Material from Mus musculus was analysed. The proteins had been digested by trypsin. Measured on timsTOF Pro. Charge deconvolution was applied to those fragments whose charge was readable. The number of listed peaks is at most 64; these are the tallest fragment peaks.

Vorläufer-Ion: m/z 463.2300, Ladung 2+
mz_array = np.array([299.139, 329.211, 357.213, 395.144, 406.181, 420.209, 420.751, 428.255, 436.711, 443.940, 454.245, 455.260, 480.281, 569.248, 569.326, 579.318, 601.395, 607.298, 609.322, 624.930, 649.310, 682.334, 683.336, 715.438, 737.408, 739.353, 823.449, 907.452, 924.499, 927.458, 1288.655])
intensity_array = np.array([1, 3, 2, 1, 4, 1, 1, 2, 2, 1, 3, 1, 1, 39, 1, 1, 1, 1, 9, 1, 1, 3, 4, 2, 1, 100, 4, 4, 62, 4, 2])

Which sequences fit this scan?
SVGIYAC[+57.0215]R 0.98

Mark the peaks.
357.213 [b4+]; 406.181 [y3+]; 569.248 [y4+]; 682.334 [y5+]; 739.353 [y6+]